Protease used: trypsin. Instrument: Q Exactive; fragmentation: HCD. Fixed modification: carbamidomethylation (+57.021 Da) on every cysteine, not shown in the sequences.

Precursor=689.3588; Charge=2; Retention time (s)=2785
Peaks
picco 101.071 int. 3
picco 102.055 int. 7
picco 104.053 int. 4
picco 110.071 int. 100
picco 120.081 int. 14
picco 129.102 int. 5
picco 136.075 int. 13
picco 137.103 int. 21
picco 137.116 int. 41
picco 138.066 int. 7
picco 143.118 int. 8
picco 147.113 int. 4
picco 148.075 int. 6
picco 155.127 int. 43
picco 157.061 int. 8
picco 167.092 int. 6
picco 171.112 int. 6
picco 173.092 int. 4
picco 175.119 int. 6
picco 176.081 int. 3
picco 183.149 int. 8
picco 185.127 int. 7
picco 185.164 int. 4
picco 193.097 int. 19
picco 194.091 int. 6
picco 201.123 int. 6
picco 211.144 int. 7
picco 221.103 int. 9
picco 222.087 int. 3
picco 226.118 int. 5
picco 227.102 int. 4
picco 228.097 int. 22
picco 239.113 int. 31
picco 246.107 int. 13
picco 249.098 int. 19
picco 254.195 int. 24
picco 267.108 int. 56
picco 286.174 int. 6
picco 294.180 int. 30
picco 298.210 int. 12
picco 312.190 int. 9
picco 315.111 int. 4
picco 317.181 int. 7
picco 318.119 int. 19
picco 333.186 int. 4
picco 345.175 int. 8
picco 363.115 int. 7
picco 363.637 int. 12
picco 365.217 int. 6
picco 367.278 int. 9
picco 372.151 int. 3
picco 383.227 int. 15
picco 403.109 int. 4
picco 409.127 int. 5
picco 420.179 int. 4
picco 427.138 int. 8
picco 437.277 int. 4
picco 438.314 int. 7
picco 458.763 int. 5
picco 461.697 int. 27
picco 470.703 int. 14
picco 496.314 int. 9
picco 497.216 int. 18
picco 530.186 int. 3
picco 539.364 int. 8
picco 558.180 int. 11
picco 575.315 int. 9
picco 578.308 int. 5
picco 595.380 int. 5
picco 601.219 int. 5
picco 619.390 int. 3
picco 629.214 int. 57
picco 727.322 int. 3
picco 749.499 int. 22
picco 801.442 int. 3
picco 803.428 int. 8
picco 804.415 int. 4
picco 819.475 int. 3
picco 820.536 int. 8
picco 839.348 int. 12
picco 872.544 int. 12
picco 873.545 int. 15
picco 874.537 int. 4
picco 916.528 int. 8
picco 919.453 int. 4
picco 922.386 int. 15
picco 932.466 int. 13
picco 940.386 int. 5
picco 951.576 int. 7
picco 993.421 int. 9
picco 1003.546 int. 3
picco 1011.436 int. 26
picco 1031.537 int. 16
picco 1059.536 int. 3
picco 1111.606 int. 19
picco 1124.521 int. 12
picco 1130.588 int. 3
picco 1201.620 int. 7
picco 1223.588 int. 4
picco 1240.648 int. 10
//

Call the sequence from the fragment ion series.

For the precursor at m/z 689.3588 in charge state 2+, the neutral mass is 1376.703 Da.

y series from the C-terminal end, starting value H2O + H+ (19.018):
y1 155.127: +136.109 = K(+8.01)
y2 254.195: +99.068 = V
y3 367.278: +113.083 = L/I
y4 438.314: +71.036 = A
y5 539.364: +101.050 = T
y7 749.499: +210.135 = a gap consistent with L/I + P
y8 820.536: +71.037 = A
y9 951.576: +131.040 = M
y10 1111.606: +160.030 = C(+57.02)
y11 1240.648: +129.042 = E
From: last y ion; to: whole peptide (MH+); difference: 137.06 = H

The b ladder begins at 1.007 (a proton) and is read from the N-terminus:
b2 267.108: +266.101 = a gap consistent with E + H
b3 427.138: +160.030 = C(+57.02)
b4 558.180: +131.042 = M
b5 629.214: +71.034 = A
b7 839.348: +210.134 = a gap consistent with L/I + P
b9 1011.436: +172.088 = a gap consistent with A + T
b10 1124.521: +113.085 = L/I
b11 1223.588: +99.067 = V
MH+ - H2O - last b ion: 136.11 = K(+8.01)

From these steps alone: HECMA[210.134]TALVK[Label:13C(6)15N(2)]. Mass does not tell L from I, so L stands for either.

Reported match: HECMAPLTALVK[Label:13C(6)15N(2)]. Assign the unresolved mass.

210.134 = PL (calculated 210.137)
The peptide's calculated mass is 1376.704 Da.

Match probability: 0.99
Ions assigned: 110.071 is imm(H), 629.214 is b5, 267.108 is b2, 155.127 is y1, 137.116 is y1-H2O, 239.113 is a2, 294.180 is internal-PLT-H2O, 461.697 is b8-H2O²⁺, 1011.436 is b9, 254.195 is y2, 749.499 is y7, 249.098 is b2-H2O, 1111.606 is y10, 497.216 is b9-H2O²⁺, 383.227 is internal-APLT, 922.386 is b8-H2O, 470.703 is b8²⁺, 1124.521 is b10, 363.637 is b6²⁺, 839.348 is b7, 558.180 is b4, 1240.648 is y11, 496.314 is internal-PLTAL, 367.278 is y3, 993.421 is b9-H2O, 312.190 is internal-PLT, 539.364 is y5, 820.536 is y8, 183.149 is internal-PL-CO, 427.138 is b3, 438.314 is y4, 185.127 is internal-AL, 211.144 is internal-PL, 951.576 is y9, 363.115 is internal-CMA, 102.055 is imm(E), 286.174 is internal-LTA, 601.219 is a5, 595.380 is internal-PLTALV, 409.127 is b3-H2O, 1223.588 is b11, 173.092 is internal-TA, 420.179 is b7²⁺, 104.053 is imm(M), 530.186 is a4